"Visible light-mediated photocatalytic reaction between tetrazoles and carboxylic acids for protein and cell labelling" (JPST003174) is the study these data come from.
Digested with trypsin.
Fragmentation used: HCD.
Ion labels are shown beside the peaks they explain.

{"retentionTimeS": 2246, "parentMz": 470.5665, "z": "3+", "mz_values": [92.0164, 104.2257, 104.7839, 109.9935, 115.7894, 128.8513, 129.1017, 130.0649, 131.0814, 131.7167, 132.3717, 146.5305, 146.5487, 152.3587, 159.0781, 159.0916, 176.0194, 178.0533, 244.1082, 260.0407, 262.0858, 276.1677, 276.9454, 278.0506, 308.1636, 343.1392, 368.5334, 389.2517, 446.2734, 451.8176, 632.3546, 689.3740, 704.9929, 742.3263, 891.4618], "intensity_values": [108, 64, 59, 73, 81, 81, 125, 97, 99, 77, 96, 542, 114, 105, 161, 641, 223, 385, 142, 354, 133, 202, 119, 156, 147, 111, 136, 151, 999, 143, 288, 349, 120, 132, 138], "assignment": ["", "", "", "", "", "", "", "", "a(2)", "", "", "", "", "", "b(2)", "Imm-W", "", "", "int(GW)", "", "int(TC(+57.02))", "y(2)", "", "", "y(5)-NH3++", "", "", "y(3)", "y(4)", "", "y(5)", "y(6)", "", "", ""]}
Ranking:
1) GTTC(+57.02)VTTGWGLTR | 99%
Mods: carbamidomethylation on C4
Chemical formula: C59H96N18O20S
Explained intensity: 48%
Cleavage: one end was not made by the enzyme